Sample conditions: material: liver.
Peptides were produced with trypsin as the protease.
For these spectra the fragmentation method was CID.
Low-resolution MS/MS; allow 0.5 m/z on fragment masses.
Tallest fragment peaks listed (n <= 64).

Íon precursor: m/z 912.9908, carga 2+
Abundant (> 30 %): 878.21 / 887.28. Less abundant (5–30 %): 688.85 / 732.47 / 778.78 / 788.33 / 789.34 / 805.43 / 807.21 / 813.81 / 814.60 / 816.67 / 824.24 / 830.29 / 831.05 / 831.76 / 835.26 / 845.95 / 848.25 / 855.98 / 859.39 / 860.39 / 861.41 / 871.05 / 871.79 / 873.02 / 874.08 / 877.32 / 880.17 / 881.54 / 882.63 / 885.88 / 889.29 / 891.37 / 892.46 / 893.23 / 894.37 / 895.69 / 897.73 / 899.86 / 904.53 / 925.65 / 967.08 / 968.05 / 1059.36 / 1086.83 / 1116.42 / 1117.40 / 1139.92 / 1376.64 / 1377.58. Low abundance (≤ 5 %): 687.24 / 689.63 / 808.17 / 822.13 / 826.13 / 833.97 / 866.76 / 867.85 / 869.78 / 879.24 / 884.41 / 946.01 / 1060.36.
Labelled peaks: 687.24: y5, 788.33: y6, 859.39: y7, 1116.42: y10, 1376.64: y12, 688.85: y12^2, 732.47: y13^2, 813.81: y14^2, 835.26: b8-18, 789.34: y6 13C, 1117.40: y10 13C, 1377.58: y12 13C
First choice: VVYSPYGSLATE[+57.0215]ILQK
Probability: 0.35
Other candidates: -
Precursor neutral mass: 1823.967 Da